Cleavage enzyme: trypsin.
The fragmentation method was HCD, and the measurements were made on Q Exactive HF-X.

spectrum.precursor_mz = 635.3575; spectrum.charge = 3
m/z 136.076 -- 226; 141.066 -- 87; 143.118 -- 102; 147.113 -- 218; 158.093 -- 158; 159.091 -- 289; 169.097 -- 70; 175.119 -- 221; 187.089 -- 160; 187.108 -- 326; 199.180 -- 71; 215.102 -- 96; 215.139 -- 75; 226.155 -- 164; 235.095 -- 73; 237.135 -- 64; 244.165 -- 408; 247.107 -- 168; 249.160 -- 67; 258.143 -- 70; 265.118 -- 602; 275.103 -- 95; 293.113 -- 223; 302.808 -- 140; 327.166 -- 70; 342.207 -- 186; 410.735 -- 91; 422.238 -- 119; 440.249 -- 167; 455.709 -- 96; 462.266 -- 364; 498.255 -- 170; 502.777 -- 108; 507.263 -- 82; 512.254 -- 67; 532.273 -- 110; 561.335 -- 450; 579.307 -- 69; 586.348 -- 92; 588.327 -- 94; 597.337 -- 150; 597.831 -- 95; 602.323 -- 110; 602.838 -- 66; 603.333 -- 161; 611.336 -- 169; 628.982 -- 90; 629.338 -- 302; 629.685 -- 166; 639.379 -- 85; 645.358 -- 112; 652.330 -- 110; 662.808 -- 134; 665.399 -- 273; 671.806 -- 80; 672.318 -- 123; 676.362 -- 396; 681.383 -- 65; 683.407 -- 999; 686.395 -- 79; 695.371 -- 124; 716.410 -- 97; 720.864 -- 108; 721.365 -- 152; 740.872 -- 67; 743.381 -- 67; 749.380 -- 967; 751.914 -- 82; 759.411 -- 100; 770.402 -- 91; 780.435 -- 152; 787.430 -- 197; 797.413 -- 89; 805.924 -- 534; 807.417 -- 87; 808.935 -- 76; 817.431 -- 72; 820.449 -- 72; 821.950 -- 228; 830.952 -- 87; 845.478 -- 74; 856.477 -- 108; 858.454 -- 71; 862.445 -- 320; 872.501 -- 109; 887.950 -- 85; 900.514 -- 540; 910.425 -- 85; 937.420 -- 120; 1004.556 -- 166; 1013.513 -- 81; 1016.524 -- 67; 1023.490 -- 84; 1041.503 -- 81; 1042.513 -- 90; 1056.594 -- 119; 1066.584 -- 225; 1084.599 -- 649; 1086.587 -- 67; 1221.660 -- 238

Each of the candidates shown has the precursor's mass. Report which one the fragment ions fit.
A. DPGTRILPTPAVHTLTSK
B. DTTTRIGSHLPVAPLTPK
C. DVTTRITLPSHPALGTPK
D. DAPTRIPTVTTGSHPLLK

Answer C: DVTTRITLPSHPALGTPK. Per candidate, the matched b and y ions number 3 for A, 5 for B, 20 for C and 1 for D.

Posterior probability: 99%
What each peak is:
y1 147.11
a2 187.11
b2 215.10
y2-H2O 226.16
y2 244.17
y5-H2O²⁺ 249.16
y7²⁺ 342.21
y8²⁺ 410.74
int(PALGT) 440.25
y10²⁺ 502.78
y6 586.35
b11-H2O²⁺ 602.32
b11²⁺ 611.34
prec-NH3³⁺ 629.69
y7-H2O 665.40
y7 683.41
b6 686.40
b13²⁺ 695.37
b14²⁺ 751.91
b7-NH3 770.40
b15²⁺ 780.44
b7 787.43
b16-H2O²⁺ 821.95
b16²⁺ 830.95
y16²⁺ 845.48
b8 900.51
y10 1004.56
b10-H2O 1066.58
b10 1084.60
b11 1221.66
Probable second peptide in the scan: EYIGHRDGIWDVSVTR, 3+, precursor 634.99. Ions: y1 175.12, b2 293.11, y4 462.27, y5 561.34, y6 676.36, y7 862.45, b9 1041.50